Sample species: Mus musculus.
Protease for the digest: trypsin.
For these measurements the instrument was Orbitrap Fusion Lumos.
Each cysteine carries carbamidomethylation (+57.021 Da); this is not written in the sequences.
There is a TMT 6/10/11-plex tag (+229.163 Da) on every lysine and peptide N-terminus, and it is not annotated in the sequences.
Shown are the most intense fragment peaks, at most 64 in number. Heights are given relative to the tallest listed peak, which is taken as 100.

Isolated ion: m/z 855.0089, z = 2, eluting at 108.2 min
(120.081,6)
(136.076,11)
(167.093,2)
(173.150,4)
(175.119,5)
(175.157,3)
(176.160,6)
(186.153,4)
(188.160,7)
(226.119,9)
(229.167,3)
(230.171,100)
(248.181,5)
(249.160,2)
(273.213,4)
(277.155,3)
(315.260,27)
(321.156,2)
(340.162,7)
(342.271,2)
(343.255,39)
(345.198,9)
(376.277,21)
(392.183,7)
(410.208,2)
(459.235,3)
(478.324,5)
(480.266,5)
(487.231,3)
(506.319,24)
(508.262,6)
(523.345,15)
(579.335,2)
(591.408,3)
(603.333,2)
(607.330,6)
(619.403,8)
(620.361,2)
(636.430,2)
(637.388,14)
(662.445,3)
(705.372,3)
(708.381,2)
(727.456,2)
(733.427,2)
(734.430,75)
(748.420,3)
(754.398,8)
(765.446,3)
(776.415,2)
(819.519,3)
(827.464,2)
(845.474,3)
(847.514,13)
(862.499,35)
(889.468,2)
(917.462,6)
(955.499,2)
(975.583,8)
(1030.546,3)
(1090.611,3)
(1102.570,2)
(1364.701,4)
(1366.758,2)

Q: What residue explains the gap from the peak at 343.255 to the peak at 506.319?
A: The spacing of 163.064 matches tyrosine (Y), whose residue mass is 163.063.

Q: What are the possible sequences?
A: IYLDLPQNFK - 99%

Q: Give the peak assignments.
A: 376.277 -> y1; 523.345 -> y2; 637.388 -> y3; 765.446 -> y4; 862.499 -> y5; 975.583 -> y6; 1090.611 -> y7; 1366.758 -> y9; 343.255 -> b1; 506.319 -> b2; 619.403 -> b3; 734.430 -> b4; 847.514 -> b5; 620.361 -> y3-NH3; 748.420 -> y4-NH3; 845.474 -> y5-NH3; 315.260 -> a1; 478.324 -> a2; 591.408 -> a3; 819.519 -> a5; 226.119 -> int(PQ); 249.160 -> int(YL-CO); 277.155 -> int(YL); 340.162 -> int(PQN); 392.183 -> int(YLD); 487.231 -> int(PQNF); 120.081 -> imm. F; 136.076 -> imm. Y; 230.171 -> cleaved tag